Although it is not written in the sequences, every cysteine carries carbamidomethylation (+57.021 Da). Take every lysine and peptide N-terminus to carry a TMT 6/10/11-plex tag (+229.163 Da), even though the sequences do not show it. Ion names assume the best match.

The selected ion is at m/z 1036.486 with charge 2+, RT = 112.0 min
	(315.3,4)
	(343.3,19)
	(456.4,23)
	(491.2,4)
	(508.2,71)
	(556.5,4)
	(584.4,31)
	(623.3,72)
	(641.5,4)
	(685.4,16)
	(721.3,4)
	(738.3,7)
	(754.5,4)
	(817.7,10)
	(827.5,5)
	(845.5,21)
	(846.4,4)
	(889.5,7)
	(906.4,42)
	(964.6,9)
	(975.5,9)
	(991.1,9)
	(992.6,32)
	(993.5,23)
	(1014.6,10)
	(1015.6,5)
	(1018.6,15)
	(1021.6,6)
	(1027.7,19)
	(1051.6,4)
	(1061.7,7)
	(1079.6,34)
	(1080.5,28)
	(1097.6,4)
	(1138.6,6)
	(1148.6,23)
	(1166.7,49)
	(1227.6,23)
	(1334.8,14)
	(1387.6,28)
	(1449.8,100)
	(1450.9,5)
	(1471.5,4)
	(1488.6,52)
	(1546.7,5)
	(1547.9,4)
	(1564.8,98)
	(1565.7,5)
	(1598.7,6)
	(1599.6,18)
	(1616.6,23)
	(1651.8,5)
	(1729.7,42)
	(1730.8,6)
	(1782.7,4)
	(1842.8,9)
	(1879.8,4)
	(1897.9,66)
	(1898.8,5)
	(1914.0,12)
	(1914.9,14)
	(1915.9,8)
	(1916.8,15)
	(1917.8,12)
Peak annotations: a1 315.3, b1 343.3, b2 456.4, y4-NH3 491.2, y4 508.2, a3 556.5, b3 584.4, y5 623.3, b4 685.4, y6-NH3 721.3, y6 738.3, b5-H2O 827.5, b5 845.5, b5 M+1 846.4, y8-NH3 889.5, y8 906.4, a6 964.6, b6-NH3 975.5, b6 992.6, y9 993.5, precursor-H2O++ 1027.7, a7 1051.6, b7-H2O 1061.7, b7 1079.6, y10 1080.5, a8 1138.6, b8-H2O 1148.6, b8 1166.7, y11 1227.6, b10 1334.8, y12 1387.6, b11 1449.8, b11 M+1 1450.9, y13-NH3 1471.5, y13 1488.6, b12-H2O 1546.7, b12 1564.8, b12 M+1 1565.7, y14-H2O 1598.7, y14-NH3 1599.6, y14 1616.6, b13 1651.8, y15 1729.7, y15 M+1 1730.8, b15-H2O 1879.8, b15 1897.9, b15 M+1 1898.8
Match: LLQTCFSSPADDSMDR
Est. probability: 0.99
Elemental formula: C83[13C]4H139N22[15N]O31S2 | Calculated mass: 2070.9553 Da | Bonds covered: 13 of 15 | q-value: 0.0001 | Protein match: Hsp70-binding protein 1 (HSPBP1, Q9NZL4) | Protein's organism: Homo sapiens | Precursor neutral mass: 2070.957 Da | Order not fixed by the main ion series: P9-A10, M14-D15

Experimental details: Sampled organism(s): Homo sapiens. Experimental condition: run type: fraction series; strain: Jurkat; material: cells; health: T-cell acute lymphoblastic leukemia cell line; time: 4 hours; tmt channels: vehicle (DMSO) x3, ALV1 1 µM, ALV2 1 µM; fraction: 10. Digestion: trypsin. Which instrument and fragmentation? Orbitrap Fusion Lumos and CID. The fragment scans are low resolution (about ±0.5 m/z).